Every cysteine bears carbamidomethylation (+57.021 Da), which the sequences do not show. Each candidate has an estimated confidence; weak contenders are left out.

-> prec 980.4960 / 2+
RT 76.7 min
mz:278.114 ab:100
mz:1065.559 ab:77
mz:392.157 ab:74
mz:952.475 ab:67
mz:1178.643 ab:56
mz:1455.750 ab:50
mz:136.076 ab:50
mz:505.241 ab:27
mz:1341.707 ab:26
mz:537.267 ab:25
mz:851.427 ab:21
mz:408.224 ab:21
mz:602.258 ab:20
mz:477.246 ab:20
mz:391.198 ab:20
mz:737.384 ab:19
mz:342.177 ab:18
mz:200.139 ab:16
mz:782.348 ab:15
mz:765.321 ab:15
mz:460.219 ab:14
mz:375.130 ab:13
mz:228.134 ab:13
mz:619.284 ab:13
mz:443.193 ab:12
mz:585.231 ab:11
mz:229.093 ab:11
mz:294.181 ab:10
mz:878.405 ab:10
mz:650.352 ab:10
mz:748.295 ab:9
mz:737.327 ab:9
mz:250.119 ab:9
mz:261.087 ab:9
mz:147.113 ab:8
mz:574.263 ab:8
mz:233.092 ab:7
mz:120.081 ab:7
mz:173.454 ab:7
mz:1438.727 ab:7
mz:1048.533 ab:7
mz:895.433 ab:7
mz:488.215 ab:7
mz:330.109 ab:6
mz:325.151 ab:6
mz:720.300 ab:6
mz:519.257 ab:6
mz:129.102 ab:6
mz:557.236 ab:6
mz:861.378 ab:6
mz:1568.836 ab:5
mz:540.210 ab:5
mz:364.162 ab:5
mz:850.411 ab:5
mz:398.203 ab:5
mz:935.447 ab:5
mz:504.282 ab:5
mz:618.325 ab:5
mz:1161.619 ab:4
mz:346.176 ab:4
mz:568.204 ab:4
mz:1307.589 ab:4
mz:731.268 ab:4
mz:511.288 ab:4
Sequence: YNNINYIITNSIENFK, confident
Modifications: none
Error: +1.9 ppm
Explained intensity: 86%
Backbone bonds with an ion: 14 of 15
Protein's organism: Sulfurospirillum multivorans
Explained peaks: 147.113 (y1 +K) | 294.181 (y2 +F) | 408.224 (y3 +N) | 537.267 (y4 +E) | 650.352 (y5 +I) | 737.384 (y6 +S) | 851.427 (y7 +N) | 952.475 (y8 +T) | 1065.559 (y9 +I) | 1178.643 (y10 +I) | 1341.707 (y11 +Y) | 1455.750 (y12 +N) | 1568.836 (y13 +I) | 278.114 (b2 +YN) | 392.157 (b3 +N) | 505.241 (b4 +I) | 619.284 (b5 +N) | 782.348 (b6 +Y) | 895.433 (b7 +I) | 129.102 (y1-H2O) | 391.198 (y3-NH3) | 519.257 (y4-H2O) | 935.447 (y8-NH3) | 1048.533 (y9-NH3) | 1161.619 (y10-NH3) | 1438.727 (y12-NH3) | 261.087 (b2-NH3) | 375.130 (b3-NH3) | 488.215 (b4-NH3) | 602.258 (b5-NH3) | 765.321 (b6-NH3) | 878.405 (b7-NH3) | 250.119 (a2) | 364.162 (a3) | 477.246 (a4) | 200.139 (internal NI-CO) | 228.134 (internal NI) | 229.093 (internal NN) | 342.177 (internal NNI) | 504.282 (internal INYI) | 120.081 (Imm-F) | 136.076 (Imm-Y)

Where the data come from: Organisms in this study: Sulfurospirillum multivorans and Sulfurospirillum cavolei NBRC 109482. The sample: material: cells; extract: crude extract, short SDS gel cleanup. The enzyme used for digestion was trypsin. Fragmentation was carried out by HCD, with Orbitrap Fusion as the instrument.